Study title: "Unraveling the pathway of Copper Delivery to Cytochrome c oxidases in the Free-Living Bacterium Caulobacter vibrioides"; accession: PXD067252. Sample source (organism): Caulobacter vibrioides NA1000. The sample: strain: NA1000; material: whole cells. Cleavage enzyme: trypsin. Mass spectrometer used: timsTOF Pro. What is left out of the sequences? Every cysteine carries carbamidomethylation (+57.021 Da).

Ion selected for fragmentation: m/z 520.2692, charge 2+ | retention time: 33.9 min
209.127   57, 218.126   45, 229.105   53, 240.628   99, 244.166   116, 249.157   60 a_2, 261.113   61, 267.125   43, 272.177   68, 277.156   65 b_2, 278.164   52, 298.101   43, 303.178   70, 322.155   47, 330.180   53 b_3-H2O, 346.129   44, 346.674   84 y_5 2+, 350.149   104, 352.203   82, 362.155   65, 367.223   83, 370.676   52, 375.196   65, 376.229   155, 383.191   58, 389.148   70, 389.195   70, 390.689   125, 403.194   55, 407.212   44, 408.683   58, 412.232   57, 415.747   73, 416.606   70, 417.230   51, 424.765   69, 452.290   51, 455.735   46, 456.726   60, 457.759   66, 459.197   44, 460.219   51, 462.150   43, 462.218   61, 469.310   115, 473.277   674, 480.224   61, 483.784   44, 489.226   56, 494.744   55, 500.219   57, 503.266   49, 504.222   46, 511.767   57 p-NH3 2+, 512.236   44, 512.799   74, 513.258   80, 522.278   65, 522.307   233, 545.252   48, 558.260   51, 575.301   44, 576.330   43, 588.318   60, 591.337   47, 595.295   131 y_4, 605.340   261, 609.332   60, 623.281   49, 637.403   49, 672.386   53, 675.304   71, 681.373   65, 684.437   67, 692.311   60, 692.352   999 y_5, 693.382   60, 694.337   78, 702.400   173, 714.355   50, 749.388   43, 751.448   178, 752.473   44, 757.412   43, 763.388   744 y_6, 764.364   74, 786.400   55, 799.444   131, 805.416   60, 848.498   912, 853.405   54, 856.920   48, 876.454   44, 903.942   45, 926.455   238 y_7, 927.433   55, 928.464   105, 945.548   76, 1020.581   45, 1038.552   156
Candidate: IYAPAYWR (0.98)
Modifications: none
Molecular formula: C52H70N12O11
Precursor error: -4.7 ppm
Matched intensity: 24%
Protein's organism: Caulobacter vibrioides
Residues whose order the peaks leave open: A5-R8